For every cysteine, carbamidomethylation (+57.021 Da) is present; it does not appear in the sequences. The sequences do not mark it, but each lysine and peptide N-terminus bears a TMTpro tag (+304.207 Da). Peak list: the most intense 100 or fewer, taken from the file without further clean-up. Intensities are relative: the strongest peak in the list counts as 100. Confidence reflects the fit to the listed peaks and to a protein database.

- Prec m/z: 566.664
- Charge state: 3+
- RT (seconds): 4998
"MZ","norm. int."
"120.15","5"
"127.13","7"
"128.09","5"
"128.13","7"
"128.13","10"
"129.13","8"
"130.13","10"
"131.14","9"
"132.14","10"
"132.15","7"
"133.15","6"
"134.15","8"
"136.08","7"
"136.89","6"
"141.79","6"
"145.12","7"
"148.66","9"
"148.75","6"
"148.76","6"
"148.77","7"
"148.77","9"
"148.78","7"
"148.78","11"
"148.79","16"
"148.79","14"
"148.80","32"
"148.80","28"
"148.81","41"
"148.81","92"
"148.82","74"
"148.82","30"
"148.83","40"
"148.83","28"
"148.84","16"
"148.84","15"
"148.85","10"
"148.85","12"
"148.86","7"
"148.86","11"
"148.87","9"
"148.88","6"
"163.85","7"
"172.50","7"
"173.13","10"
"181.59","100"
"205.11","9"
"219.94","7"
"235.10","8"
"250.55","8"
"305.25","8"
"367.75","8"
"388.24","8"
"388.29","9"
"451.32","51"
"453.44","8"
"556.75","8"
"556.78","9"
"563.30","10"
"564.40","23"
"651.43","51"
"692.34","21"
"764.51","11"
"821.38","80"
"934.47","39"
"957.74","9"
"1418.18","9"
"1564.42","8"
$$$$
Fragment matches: 127.13 -> reporter; 128.13 -> reporter; 128.13 -> reporter; 129.13 -> reporter; 130.13 -> reporter; 131.14 -> reporter; 132.14 -> reporter; 132.15 -> reporter; 133.15 -> reporter; 134.15 -> reporter; 451.32 -> y1; 563.30 -> b2; 564.40 -> y2; 651.43 -> y3; 692.34 -> b3; 764.51 -> y4; 821.38 -> b4; 934.47 -> b5
Peptide: EEEELISLK
Reliability: 99%
PTMs: only the fixed ones; From protein: Troponin T, cardiac muscle (Tnnt2, P50752); Residues: 129-137; Species: Mus musculus

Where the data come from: Source organism: Mus musculus. Sample details: strain: Collaborative Cross strains (mixed in multiplex); material: heart; treatment: fasted 6 hours; extract: Fe-NTA phosphopeptide enrichment; multiplexed samples: male and female mice of 58 Collaborative Cross strains plus pooled reference. The digestion used trypsin. Fragmentation was done with HCD.